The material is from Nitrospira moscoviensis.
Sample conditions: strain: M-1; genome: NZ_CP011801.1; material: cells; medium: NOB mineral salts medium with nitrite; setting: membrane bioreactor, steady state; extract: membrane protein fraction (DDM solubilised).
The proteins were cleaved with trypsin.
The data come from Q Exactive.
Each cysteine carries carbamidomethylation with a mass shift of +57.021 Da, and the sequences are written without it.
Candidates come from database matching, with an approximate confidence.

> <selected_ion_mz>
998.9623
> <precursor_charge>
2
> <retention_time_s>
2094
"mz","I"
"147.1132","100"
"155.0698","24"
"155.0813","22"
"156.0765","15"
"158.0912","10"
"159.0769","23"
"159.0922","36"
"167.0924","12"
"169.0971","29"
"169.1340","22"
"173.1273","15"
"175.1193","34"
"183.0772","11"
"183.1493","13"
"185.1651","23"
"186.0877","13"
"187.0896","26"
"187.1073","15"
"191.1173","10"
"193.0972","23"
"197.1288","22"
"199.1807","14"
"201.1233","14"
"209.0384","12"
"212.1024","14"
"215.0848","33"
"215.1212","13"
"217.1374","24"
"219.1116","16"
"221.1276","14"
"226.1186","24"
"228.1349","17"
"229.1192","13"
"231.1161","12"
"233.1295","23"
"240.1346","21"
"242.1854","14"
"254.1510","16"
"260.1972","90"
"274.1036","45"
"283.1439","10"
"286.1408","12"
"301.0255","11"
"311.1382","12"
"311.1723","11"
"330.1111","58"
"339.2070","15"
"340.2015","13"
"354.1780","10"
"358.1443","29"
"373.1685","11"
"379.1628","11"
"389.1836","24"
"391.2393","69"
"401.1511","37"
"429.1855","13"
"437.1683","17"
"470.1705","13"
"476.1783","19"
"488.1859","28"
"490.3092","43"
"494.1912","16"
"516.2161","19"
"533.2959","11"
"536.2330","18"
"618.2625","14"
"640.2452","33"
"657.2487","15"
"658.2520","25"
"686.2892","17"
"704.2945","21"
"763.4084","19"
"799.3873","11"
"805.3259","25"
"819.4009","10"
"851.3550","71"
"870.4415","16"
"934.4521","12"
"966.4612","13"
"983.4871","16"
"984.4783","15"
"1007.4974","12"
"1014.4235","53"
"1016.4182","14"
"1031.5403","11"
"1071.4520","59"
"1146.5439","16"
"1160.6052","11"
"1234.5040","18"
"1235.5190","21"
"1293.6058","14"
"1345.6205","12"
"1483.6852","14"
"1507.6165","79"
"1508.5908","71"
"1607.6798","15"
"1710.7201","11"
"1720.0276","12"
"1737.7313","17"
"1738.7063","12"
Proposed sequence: M(ox)LD(-h2o)ASSTFYGYSADVMLK
Estimated confidence: probable
Calculated monoisotopic mass: 1995.8958 Da
Cleavages seen: 12 of 17
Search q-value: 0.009
Measured neutral mass: 1995.910 Da
Stretches of unproven order: M1-D3, S6-T7, S12-D14
Ion assignments:
* 147.1132 = y1
* 197.1288 = b2-CH4SO
* 233.1295 = a2
* 242.1854 = y2-H2O
* 260.1972 = y2
* 274.1036 = internal SAD
* 286.1408 = internal ADV
* 358.1443 = b3
* 379.1628 = internal GYSA
* 391.2393 = y3
* 429.1855 = b4
* 437.1683 = internal YSAD
* 490.3092 = y4
* 516.2161 = b5
* 686.2892 = b7-H2O
* 704.2945 = b7
* 763.4084 = y7
* 851.3550 = b8
* 966.4612 = y9-NH3
* 983.4871 = y9
* 1014.4235 = b9
* 1071.4520 = b10
* 1146.5439 = y10
* 1234.5040 = b11
* 1293.6058 = y11
* 1507.6165 = b14
* 1737.7313 = b16